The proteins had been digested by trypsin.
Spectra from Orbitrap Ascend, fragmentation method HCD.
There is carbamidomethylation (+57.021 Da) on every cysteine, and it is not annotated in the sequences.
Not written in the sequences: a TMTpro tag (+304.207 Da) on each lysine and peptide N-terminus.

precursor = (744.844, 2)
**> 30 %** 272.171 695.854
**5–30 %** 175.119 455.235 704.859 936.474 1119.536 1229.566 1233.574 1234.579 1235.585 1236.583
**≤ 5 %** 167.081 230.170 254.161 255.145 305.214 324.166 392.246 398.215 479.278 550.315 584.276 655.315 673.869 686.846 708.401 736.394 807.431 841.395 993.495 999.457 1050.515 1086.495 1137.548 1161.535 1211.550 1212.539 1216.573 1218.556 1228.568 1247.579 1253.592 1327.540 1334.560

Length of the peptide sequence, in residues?
A total of 11 residues.

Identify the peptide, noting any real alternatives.
SSAWAEGGS[+79.9663]PR
Confidence: 99%

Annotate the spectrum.
y1 = 175.119 | y2 = 272.171 | b1 = 392.246 | b2 = 479.278 | b3 = 550.315 | b4 = 736.394 | b5 = 807.431 | b6 = 936.474 | b7 = 993.495 | b8 = 1050.515 | y2-H2O = 254.161 | y2-NH3 = 255.145 | y4-H3PO4 = 398.215 | y5-H3PO4 = 455.235 | y6-H3PO4 = 584.276 | y7-H3PO4 = 655.315 | y8-H3PO4 = 841.395 | y10-H3PO4 = 999.457 | b9-H3PO4 = 1119.536 | a4 = 708.401 | prec-H3PO4(2+) = 695.854 | intact tag = 305.214